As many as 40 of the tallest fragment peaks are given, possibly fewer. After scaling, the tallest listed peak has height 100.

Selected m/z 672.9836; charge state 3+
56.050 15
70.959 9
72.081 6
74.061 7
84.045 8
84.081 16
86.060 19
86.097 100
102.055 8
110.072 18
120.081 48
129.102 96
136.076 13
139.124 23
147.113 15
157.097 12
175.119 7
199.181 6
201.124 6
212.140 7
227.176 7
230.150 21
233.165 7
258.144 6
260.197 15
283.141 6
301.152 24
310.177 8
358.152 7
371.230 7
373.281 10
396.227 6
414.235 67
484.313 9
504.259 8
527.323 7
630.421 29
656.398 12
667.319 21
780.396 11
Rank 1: no reliable match
Measured neutral mass: 2015.929 Da

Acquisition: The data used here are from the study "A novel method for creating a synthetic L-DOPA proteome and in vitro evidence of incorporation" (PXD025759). organism=Homo sapiens. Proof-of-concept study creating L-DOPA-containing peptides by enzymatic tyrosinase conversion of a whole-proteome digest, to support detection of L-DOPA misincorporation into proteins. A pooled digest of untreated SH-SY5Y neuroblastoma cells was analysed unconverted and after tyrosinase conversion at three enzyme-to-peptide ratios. Experimental condition: strain: SH-SY5Y; material: cell lysate tryptic digest (pooled, untreated cells); treatment: tyrosinase conversion; dose: tyrosinase:peptide 10:1. The peptides result from digestion with trypsin. Spectrometer: Q Exactive.